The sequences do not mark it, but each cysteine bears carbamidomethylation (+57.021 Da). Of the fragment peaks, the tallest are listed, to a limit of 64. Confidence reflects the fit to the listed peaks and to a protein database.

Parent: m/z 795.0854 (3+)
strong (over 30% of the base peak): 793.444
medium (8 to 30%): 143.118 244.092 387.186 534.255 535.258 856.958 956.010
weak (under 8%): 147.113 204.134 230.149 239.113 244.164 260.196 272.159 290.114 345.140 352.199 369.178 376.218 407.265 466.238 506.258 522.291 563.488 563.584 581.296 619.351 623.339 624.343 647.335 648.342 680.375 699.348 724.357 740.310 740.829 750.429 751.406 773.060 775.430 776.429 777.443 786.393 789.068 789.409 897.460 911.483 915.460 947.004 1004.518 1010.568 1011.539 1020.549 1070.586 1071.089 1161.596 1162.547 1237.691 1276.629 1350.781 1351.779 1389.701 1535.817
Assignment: DQTKPTPLILDEQGRTVDATGK 99%
Modifications: none | Molecular formula: C101H171N29O37 | Matched intensity: 29% | Bond coverage: 12 of 21 | Protein: U4/U6 small nuclear ribonucleoprotein Prp3 (PRPF3, O43395) | Protein's organism: Homo sapiens
What each peak is: y_1 = 147.11, y_2 = 204.13, y_4 = 376.22, y_11 = 1161.60, y_11^2+ = 581.30, y_12 = 1276.63, y_13 = 1389.70, y_16^2+ = 856.96, y_18^2+ = 956.01, y_19^3+ = 680.38, y_20^2+ = 1070.59, b_2 = 244.09, b_3 = 345.14, b_16^2+ = 897.46, b_17^2+ = 947.00, b_18^2+ = 1004.52, y_19-NH3^2+ = 1011.54, precursor-NH3^3+ = 789.41, int. TVDA = 387.19, y_20^2+ isotope = 1071.09

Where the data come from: Source organism: Homo sapiens. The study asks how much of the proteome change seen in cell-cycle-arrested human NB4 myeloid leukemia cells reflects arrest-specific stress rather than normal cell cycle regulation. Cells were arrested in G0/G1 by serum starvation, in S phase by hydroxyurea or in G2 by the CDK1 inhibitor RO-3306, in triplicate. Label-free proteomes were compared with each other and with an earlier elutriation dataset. Conditions of this sample: strain: NB4; material: cells; medium: RPMI-1640; method: label-free nanoLC-MS/MS, Q Exactive, Top10 HCD. Digestion: trypsin. The peptide ions were fragmented by HCD.